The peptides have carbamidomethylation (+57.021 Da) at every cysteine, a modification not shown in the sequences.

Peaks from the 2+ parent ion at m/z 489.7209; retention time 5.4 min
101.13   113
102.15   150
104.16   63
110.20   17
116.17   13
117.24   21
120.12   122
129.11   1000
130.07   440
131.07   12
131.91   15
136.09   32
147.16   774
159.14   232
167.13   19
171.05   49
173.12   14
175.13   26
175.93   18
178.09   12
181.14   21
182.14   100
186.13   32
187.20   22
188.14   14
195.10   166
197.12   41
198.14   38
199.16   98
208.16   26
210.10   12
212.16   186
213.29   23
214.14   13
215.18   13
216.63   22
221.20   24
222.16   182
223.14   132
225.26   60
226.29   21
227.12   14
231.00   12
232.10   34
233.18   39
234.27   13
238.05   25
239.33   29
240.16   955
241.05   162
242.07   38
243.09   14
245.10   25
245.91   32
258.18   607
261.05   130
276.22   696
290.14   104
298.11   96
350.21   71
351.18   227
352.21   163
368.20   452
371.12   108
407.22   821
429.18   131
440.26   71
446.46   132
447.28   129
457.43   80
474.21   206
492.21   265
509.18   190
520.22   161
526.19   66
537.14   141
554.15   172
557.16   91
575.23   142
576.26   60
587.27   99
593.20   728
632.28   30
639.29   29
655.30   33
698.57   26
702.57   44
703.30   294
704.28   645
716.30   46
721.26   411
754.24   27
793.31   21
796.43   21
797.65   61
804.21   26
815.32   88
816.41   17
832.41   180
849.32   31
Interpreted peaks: 147.16 = y1 +K; 276.22 = y2 +E; 407.22 = y3 +M; 593.20 = y4 +W; 721.26 = y5 +Q; 258.18 = b2 +EQ; 703.30 = b5 +QWM; 832.41 = b6 +E; 129.11 = y1-H2O; 240.16 = b2-H2O; 368.20 = b3-H2O; 815.32 = b6-NH3; 102.15 = a1; 104.16 = M immonium; 159.14 = W immonium; 816.41 = b6-NH3 isotope
Peptide call: EQQWMEK (very high)
Error: -0.4 ppm | Bonds covered: 5 of 6 | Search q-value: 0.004 | Measured neutral mass: 977.427 Da | Residues the ladder does not order: E1-Q2

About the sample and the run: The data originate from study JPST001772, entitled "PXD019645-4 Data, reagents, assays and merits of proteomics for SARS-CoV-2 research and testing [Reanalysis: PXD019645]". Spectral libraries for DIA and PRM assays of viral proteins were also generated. Digestion was done with trypsin. Spectra were acquired on Orbitrap Fusion Lumos. Fragment tolerance: 0.5 m/z.